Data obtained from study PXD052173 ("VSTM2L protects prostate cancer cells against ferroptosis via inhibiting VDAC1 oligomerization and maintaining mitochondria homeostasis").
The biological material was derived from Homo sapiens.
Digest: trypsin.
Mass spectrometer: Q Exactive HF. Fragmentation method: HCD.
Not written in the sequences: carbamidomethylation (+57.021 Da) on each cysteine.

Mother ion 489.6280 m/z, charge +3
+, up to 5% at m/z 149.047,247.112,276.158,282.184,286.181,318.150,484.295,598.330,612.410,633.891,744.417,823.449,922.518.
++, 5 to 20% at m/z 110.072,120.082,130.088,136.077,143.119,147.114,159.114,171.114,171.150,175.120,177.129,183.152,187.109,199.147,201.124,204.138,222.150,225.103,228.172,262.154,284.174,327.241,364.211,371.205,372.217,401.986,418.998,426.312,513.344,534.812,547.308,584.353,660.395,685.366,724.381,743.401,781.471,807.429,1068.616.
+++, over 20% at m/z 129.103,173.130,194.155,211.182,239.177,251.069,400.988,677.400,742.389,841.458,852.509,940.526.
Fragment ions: 110.072 [H immonium] | 129.103 [y(1)-H2O+] | 130.088 [y(1)-NH3+] | 147.114 [y(1)+] | 159.114 [SV-CO internal] | 171.150 [VV-CO internal] | 173.130 [a(2)+] | 187.109 [SV internal] | 199.147 [VV internal] | 201.124 [b(2)+] | 228.172 [VK internal] | 282.184 [b(3)-H2O+] | 284.174 [y(2)+] | 327.241 [VVK internal] | 371.205 [y(3)+] | 426.312 [VVKV internal] | 484.295 [y(4)+] | 534.812 [y(10)++] | 584.353 [y(11)++] | 598.330 [y(5)+] | 633.891 [y(12)++] | 677.400 [y(13)++] | 685.366 [y(6)+] | 724.381 [y(7)-H2O+] | 742.389 [y(7)+] | 823.449 [y(8)-H2O+] | 841.458 [y(8)+] | 852.509 [b(9)-NH3+] | 922.518 [y(9)-H2O+] | 940.526 [y(9)+] | 1068.616 [y(10)+]
ID: ISVVKVVGSNISHK
Confidence in the match: 0.99
Close rivals: none
Modifications: none
Elemental formula: C65H115N19O19
Calculated monoisotopic mass: 1465.8617 Da
Mass error: +0.3 ppm
Share of listed intensity explained: 53%
Bond coverage: 13 of 13
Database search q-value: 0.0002
Observed mass: 1465.862 Da